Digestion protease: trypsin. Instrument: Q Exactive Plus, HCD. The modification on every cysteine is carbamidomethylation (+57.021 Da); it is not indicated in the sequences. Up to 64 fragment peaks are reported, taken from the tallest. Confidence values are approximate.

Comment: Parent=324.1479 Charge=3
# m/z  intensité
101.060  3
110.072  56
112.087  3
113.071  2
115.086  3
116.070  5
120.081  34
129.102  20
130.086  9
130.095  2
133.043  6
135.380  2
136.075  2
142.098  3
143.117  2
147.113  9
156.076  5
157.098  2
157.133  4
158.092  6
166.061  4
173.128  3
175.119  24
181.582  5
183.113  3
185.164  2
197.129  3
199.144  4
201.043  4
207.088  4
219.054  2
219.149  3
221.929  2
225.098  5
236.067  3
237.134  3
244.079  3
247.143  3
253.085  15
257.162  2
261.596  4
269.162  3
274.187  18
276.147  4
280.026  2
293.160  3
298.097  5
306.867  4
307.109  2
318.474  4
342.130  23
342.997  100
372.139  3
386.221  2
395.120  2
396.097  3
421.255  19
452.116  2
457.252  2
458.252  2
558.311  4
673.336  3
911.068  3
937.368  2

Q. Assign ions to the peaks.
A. {"175.119": "y1", "274.187": "y2", "421.255": "y3", "558.311": "y4", "673.336": "y5", "298.097": "b2", "158.092": "y1-NH3", "257.162": "y2-NH3", "133.043": "a1", "318.474": "precursor-NH3(3+)", "110.072": "imm H", "112.087": "imm R-NH3", "120.081": "imm F"}

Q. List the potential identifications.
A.
* CHDHFVR, almost certain, 98%